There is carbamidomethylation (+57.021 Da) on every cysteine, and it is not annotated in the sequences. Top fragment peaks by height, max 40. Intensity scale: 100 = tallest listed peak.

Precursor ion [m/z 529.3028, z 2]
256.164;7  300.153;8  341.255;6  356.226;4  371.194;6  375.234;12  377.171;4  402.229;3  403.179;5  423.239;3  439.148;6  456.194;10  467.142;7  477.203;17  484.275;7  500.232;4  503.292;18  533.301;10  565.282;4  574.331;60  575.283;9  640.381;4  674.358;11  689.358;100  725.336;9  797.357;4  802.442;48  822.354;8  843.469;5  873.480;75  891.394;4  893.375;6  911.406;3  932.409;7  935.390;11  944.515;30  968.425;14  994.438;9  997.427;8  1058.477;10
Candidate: LAALDAQSLR (almost certain, 99%)
Mods: none
Calculated mass: 1056.5928 Da
Precursor mass error: -1.6 ppm
Share of listed intensity explained: 64%
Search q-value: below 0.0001
Observed mass: 1056.591 Da
Identified fragments:
256.164;7 [b3]  300.153;8 [int(ALD)]  341.255;6 [unknown]  356.226;4 [unknown]  371.194;6 [int(AALD)]  375.234;12 [y3]  377.171;4 [unknown]  402.229;3 [unknown]  403.179;5 [unknown]  423.239;3 [unknown]  439.148;6 [unknown]  456.194;10 [unknown]  467.142;7 [unknown]  477.203;17 [unknown]  484.275;7 [b5]  500.232;4 [unknown]  503.292;18 [y4]  533.301;10 [unknown]  565.282;4 [unknown]  574.331;60 [y5]  575.283;9 [unknown]  640.381;4 [unknown]  674.358;11 [unknown]  689.358;100 [y6]  725.336;9 [unknown]  797.357;4 [unknown]  802.442;48 [y7]  822.354;8 [unknown]  843.469;5 [unknown]  873.480;75 [y8]  891.394;4 [unknown]  893.375;6 [unknown]  911.406;3 [unknown]  932.409;7 [unknown]  935.390;11 [unknown]  944.515;30 [y9]  968.425;14 [unknown]  994.438;9 [unknown]  997.427;8 [unknown]  1058.477;10 [unknown]

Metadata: Material from Caulobacter vibrioides NA1000 was analysed. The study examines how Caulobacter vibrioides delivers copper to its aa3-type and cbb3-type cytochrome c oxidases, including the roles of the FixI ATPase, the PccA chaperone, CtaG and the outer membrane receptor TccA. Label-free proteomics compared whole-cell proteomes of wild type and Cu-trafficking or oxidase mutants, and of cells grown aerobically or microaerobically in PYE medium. Proteolytic enzyme: trypsin. Data were collected on timsTOF Pro.